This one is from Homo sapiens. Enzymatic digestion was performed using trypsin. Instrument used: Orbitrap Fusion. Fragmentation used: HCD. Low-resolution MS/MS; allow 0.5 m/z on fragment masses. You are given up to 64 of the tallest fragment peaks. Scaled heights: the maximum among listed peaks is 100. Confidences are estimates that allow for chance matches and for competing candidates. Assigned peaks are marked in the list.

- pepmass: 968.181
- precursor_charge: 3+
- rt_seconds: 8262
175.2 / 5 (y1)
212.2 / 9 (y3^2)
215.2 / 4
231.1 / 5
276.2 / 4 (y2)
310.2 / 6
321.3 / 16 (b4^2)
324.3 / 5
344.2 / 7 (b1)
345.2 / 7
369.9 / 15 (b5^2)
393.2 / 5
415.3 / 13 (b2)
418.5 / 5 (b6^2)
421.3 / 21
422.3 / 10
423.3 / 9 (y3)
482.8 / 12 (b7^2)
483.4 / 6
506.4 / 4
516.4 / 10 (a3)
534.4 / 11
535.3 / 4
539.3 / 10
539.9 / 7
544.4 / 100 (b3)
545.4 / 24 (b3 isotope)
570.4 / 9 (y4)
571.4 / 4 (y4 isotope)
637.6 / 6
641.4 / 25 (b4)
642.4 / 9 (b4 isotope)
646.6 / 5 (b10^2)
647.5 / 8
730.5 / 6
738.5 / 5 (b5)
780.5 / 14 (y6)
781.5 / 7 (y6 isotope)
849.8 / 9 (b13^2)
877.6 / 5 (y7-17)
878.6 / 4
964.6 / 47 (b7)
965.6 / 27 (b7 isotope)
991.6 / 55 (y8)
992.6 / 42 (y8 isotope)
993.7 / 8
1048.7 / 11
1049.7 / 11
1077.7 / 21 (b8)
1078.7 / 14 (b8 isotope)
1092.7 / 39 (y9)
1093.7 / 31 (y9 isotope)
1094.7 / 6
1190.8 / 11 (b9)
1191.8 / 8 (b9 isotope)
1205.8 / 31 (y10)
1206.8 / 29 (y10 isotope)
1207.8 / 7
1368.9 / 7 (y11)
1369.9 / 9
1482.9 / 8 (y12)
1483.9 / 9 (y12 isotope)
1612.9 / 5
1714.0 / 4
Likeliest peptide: (tmt)-NAEPPPELLTENYITPNPIFFTR [99%]
PTMs: a TMT 6/10/11-plex tag on the N-terminus
Chemical formula: C132[13C]4H205N30[15N]O39
Intensity explained: 79%
Backbone bonds with an ion: 20 of 22
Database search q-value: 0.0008
Neutral mass: 2901.521 Da
Termini: one end was not made by the enzyme
Order not shown by the fragments: P16-N17, P18-I19